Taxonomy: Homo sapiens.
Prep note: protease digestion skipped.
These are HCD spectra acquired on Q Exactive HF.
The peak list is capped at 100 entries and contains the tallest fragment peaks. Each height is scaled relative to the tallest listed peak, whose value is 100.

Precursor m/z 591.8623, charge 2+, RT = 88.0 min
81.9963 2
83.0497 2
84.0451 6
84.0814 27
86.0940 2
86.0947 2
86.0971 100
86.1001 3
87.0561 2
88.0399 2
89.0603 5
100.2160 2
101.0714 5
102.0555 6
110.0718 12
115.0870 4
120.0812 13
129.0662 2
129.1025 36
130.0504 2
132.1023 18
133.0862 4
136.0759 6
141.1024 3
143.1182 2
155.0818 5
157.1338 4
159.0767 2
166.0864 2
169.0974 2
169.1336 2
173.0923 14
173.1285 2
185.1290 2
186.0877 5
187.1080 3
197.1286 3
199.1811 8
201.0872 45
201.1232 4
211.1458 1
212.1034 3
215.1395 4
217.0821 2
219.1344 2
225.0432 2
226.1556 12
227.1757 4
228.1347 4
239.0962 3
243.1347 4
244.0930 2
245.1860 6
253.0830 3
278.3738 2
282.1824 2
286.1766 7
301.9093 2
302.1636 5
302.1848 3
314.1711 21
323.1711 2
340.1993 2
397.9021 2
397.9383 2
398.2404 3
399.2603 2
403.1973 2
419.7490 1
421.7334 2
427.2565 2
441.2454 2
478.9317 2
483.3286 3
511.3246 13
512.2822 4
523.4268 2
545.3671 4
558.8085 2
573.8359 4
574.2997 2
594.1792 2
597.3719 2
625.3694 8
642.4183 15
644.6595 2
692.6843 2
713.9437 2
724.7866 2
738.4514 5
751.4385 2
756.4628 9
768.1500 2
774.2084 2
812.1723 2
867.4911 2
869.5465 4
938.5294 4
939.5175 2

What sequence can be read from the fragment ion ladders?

The precursor ion at m/z 591.8623 carries charge 2+, so its neutral mass is 1181.710 Da.

From the C-terminus, the y series, with water plus one proton (19.018) as its origin:
y1 132.1023: +113.0845 = L/I
y2 245.1860: +113.0837 = L/I
y ion 545.3671: +300.1811 = a gap, left open
y ion 642.4183: +97.0512 = P
y ion 756.4628: +114.0445 = N
y ion 869.5465: +113.0837 = L/I
Gap from the last y ion to MH+: 313.17 = a gap, left open

b ladder (N-terminus first), start = proton (1.007):
b2 201.0872: +200.0799 = maybe A + E, or C + P; order not shown
b3 314.1711: +113.0839 = L/I
b4 427.2565: +113.0854 = L/I
b ion 867.4911: +440.2346 = a gap, left open
b ion 938.5294: +71.0383 = A
MH+ - H2O - last b ion: 226.18 = a mass that would fit L/I + L/I

Across the two ladders, b 867.4911 to the complement of y 545.3671: 229.13 = maybe K + T; order not shown

Sequence with mass gaps: [200.0799 Da]LLNP[229.13 Da]ALL. Mass does not tell L from I, so L stands for either.

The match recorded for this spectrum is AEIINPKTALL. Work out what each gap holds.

The gap of 200.0799 is AE, calculated 200.080.
The gap of 229.13 is KT, calculated 229.143.
Total: 1181.702 Da calculated, 1181.710 Da from the precursor.

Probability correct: 99%
Peak labels: 84.0451 (imm E-18), 84.0814 (imm K-17), 86.0971 (imm L/I), 87.0561 (imm N), 102.0555 (imm E), 132.1023 (y1), 157.1338 (AL-28 internal), 173.0923 (a2), 185.1290 (AL internal), 201.0872 (b2), 212.1034 (NP internal), 215.1395 (EI-28 internal), 226.1556 (PK internal), 227.1757 (y2-18), 228.1347 (IN internal), 243.1347 (EI internal), 245.1860 (y2), 286.1766 (a3), 314.1711 (b3), 340.1993 (NPK internal), 398.2404 (PKTA internal), 399.2603 (y4-18), 427.2565 (b4), 441.2454 (NPKT internal), 511.3246 (PKTAL internal), 545.3671 (y5), 642.4183 (y6), 738.4514 (y7-18), 756.4628 (y7), 867.4911 (b8), 869.5465 (y8), 938.5294 (b9)